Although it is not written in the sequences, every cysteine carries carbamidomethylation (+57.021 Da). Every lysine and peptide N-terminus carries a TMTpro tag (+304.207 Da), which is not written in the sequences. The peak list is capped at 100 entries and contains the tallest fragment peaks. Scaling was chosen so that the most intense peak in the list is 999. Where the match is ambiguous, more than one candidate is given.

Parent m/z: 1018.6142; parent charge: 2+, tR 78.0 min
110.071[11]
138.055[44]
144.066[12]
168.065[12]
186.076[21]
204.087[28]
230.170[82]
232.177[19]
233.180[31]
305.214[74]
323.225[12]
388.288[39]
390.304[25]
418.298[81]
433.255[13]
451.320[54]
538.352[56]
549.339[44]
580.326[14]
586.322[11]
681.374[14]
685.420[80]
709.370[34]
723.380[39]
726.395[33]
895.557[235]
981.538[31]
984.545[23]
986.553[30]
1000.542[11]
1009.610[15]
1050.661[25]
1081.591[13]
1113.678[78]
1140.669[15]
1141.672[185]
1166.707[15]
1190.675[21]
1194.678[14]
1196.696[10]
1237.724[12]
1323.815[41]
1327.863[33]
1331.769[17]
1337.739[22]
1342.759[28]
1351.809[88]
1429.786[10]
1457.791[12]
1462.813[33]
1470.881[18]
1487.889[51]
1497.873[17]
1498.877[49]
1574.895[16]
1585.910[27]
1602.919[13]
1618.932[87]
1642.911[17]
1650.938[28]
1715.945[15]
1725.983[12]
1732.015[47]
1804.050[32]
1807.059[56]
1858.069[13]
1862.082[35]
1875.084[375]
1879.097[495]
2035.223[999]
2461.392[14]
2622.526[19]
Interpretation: LMCKPIFSK, high
Mods: only the fixed ones
Share of listed intensity explained: 32%
Backbone bonds with an ion: 7 of 8
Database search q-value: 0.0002
Measured neutral mass: 2035.214 Da
Explained peaks:
y(1)	451.320
y(2)	538.352
y(3)	685.420
y(5)	895.557
y(6)	1327.863
y(7)	1487.889
y(8)	1618.932
b(1)	418.298
b(2)	549.339
b(3)	709.370
b(4)	1141.672
b(6)	1351.809
b(7)	1498.877
b(8)	1585.910
a(1)	390.304
a(3)	681.374
a(4)	1113.678
a(6)	1323.815
a(7)	1470.881
precursor-18^2+	1009.610
cleaved tag	305.214

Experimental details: Sampled organism(s): Rattus norvegicus. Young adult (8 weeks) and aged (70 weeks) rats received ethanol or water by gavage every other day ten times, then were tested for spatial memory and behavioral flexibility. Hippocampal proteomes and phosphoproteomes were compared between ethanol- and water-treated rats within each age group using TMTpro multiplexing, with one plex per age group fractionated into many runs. Conditions of this sample: material: hippocampus; time: young adult (8 weeks old at start); tmt mix: ethanol gavage and water gavage rats; fraction: 6. Digested with trypsin. Measurements were performed with Q Exactive HF as the instrument.